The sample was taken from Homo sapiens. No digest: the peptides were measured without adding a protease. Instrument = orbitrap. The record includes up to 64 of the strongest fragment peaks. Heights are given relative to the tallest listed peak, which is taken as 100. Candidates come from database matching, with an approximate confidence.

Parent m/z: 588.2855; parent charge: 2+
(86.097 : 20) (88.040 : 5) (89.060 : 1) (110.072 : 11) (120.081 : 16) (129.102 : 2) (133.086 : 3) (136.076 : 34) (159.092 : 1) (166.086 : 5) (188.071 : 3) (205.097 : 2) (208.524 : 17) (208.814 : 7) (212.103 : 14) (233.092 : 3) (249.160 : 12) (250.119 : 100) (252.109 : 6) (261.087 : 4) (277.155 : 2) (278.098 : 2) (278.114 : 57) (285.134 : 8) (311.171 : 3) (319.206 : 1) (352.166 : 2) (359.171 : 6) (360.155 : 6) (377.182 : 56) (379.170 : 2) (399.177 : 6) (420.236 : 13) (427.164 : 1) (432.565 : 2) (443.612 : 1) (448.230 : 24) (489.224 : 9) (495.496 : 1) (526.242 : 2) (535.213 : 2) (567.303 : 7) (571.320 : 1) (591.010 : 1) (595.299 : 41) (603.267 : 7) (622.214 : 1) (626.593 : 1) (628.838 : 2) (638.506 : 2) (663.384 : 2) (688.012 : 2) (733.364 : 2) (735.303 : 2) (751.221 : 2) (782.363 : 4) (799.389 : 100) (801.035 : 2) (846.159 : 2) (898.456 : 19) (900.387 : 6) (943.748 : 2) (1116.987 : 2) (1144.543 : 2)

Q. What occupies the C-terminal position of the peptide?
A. W, tryptophan.

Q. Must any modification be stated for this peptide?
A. The answer is no.

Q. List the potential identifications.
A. NYVPVNHFW - 0.99

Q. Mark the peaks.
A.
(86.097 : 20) [?] (88.040 : 5) [?] (89.060 : 1) [?] (110.072 : 11) [Imm-H] (120.081 : 16) [Imm-F] (129.102 : 2) [?] (133.086 : 3) [?] (136.076 : 34) [Imm-Y] (159.092 : 1) [Imm-W] (166.086 : 5) [?] (188.071 : 3) [?] (205.097 : 2) [y1] (208.524 : 17) [?] (208.814 : 7) [?] (212.103 : 14) [?] (233.092 : 3) [?] (249.160 : 12) [?] (250.119 : 100) [a2] (252.109 : 6) [int NH] (261.087 : 4) [b2-NH3] (277.155 : 2) [?] (278.098 : 2) [?] (278.114 : 57) [b2] (285.134 : 8) [int HF] (311.171 : 3) [int PVN] (319.206 : 1) [?] (352.166 : 2) [y2] (359.171 : 6) [b3-H2O] (360.155 : 6) [b3-NH3] (377.182 : 56) [b3] (379.170 : 2) [?] (399.177 : 6) [int NHF] (420.236 : 13) [?] (427.164 : 1) [?] (432.565 : 2) [?] (443.612 : 1) [?] (448.230 : 24) [int PVNH] (489.224 : 9) [y3] (495.496 : 1) [?] (526.242 : 2) [?] (535.213 : 2) [?] (567.303 : 7) [?] (571.320 : 1) [?] (591.010 : 1) [?] (595.299 : 41) [int PVNHF] (603.267 : 7) [y4] (622.214 : 1) [?] (626.593 : 1) [?] (628.838 : 2) [?] (638.506 : 2) [?] (663.384 : 2) [?] (688.012 : 2) [?] (733.364 : 2) [?] (735.303 : 2) [?] (751.221 : 2) [?] (782.363 : 4) [y6-NH3] (799.389 : 100) [y6] (801.035 : 2) [?] (846.159 : 2) [?] (898.456 : 19) [y7] (900.387 : 6) [?] (943.748 : 2) [?] (1116.987 : 2) [?] (1144.543 : 2) [?]

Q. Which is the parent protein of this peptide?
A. Intraflagellar transport protein 140 homolog (IFT140, Q96RY7), residues 645 to 653.